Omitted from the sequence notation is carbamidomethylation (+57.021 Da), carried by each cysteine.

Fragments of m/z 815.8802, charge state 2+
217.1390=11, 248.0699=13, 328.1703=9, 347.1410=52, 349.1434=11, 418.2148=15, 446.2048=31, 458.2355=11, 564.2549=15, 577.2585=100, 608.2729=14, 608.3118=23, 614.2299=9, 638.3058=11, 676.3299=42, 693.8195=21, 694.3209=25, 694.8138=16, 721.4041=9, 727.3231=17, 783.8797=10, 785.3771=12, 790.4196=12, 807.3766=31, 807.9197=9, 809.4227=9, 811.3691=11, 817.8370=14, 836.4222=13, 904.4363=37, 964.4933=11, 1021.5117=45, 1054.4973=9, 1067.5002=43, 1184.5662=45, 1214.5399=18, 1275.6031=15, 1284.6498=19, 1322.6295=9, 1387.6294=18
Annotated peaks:
| m/z | ion |
|---|---|
| 577.2585 | y5 |
| 676.3299 | y6 |
| 904.4363 | y8 |
| 1067.5002 | y9 |
| 1214.5399 | y10 |
| 693.8195 | y12^2+ |
| 564.2549 | b5 |
| 727.3231 | b6 |
| 1054.4973 | b9 |
| 1322.6295 | y12-CH4SO |
| 328.1703 | b3-H2O |
| 217.1390 | a2 |
| 783.8797 | p-CH4SO^2+ |
| 807.3766 | p-NH3^2+ |
| 694.3209 | y12^2+ 13C |
ID: MITAM(+15.99)YDLVGETDR (90%)
Mods: oxidation on M5
Formula: C68H111N17O25S2
Precursor mass error: +4.9 ppm
Bonds covered: 6 of 13
Likely interfering peptide: SCVVYGGADIGFQTR (2+, m/z 815.39): b2 248.0699, b3 347.1410, b4 446.2048, y6 721.4041, y9 964.4933, y10 1021.5117, y11 1184.5662

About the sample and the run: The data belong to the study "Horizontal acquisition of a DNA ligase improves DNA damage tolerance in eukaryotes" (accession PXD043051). Source species: Adineta vaga. Recorded for this sample: material: whole animal soluble protein extract. The protease here was trypsin. Instrument = timsTOF Pro.